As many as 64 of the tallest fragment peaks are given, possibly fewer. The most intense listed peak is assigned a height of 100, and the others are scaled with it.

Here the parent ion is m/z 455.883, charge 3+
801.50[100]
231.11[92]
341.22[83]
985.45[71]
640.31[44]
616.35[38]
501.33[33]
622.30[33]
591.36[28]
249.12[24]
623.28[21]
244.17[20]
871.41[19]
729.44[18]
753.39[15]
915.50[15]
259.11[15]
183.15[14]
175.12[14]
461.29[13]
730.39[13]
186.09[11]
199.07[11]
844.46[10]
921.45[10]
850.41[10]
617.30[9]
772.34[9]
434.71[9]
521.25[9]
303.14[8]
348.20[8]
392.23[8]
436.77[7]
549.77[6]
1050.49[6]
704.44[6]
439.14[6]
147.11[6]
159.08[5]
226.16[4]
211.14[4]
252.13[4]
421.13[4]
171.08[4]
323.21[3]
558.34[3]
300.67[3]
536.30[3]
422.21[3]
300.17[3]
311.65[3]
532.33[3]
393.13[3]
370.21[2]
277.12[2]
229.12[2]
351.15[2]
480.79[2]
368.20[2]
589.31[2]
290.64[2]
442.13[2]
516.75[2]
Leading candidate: ASGYRSLDGM[Oxidation]HR, 0.90
Mods: oxidation on M10; Molecular formula: C55H88N20O19S; Matched intensity: 8%; Taxon: Caenorhabditis elegans
Interpreted peaks: 159.08 = b2, 175.12 = y1, 303.14 = b6-NH3(2+), 311.65 = b6(2+), 368.20 = b7(2+), 622.30 = b6, 850.41 = b8

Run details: The sample originates from Caenorhabditis elegans. Sample details: material: whole worm lysate, RNA bait pulldown; time: gravid adult; medium: NGM plates with E. coli HB101. The proteins underwent trypsin digestion. The measurements were made on Q Exactive. Fragment m/z values are singly charged equivalents where a charge could be assigned, and as recorded otherwise.